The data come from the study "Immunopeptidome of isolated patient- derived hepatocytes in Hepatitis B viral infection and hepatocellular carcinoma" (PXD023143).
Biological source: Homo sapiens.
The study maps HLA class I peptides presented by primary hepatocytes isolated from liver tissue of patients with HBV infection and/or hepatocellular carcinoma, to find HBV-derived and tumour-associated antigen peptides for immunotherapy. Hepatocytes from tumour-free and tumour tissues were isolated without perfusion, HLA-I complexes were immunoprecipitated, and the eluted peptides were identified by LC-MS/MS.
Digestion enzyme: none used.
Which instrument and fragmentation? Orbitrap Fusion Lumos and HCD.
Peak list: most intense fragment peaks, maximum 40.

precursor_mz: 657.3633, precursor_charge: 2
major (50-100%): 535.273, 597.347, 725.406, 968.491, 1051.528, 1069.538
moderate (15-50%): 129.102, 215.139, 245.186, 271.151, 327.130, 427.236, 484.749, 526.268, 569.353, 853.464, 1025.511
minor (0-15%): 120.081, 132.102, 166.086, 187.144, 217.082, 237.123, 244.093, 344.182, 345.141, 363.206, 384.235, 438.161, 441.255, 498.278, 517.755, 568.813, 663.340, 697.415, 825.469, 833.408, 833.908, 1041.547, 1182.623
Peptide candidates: {"NRIGGVQQDTIL": "almost certain"}
Modified residues: none
Calculated mass: 1312.7099 Da
Error: +1.6 ppm
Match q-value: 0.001
Peak identities: 132.102 is y1 | 245.186 is y2 | 271.151 is b2 | 384.235 is b3 | 441.255 is b4 | 498.278 is b5 | 597.347 is b6 | 725.406 is b7 | 363.206 is b7++ | 853.464 is b8 | 427.236 is b8++ | 968.491 is b9 | 484.749 is b9++ | 1069.538 is b10 | 535.273 is b10++ | 1182.623 is b11 | 1051.528 is b10-H2O | 526.268 is b10-H2O++ | 569.353 is a6 | 697.415 is a7 | 825.469 is a8 | 1041.547 is a10 | 187.144 is internal-TI-CO | 215.139 is internal-TI | 217.082 is internal-DT | 244.093 is internal-QD | 327.130 is internal-QDT-H2O | 345.141 is internal-QDT